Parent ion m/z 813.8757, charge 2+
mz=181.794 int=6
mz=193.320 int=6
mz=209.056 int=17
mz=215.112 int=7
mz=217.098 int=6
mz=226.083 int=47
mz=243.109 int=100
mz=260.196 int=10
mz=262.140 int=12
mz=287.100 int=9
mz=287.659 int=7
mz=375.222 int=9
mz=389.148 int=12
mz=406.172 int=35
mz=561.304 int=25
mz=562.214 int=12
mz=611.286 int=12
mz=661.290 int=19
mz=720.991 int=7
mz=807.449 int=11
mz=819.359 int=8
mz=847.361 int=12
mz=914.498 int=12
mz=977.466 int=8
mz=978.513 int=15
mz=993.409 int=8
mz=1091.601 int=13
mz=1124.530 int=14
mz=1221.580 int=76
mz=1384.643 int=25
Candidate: NQYPSDDFVWLDK - very strong, 99%
Molecular formula: C75H103N17O24
Precursor mass error: +0.4 ppm
Bond coverage: 7 of 12
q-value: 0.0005
Matched peaks: 215.112 is a2, 226.083 is b2-NH3, 243.109 is b2, 262.140 is y2, 375.222 is y3, 389.148 is b3-NH3, 406.172 is b3, 561.304 is y4, 562.214 is internal PSDDF, 807.449 is y6, 1124.530 is y9, 1221.580 is y10, 1384.643 is y11

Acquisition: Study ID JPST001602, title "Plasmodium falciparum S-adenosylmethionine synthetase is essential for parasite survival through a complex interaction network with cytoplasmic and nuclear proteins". Sample conditions: organism: Plasmodium falciparum; strain: NF54; extract: streptavidin pull-down of biotinylated proteins; method: nanoLC-MS/MS Orbitrap Exploris 480 DDA positive mode. Digestion protease: trypsin. Which fragmentation method? HCD.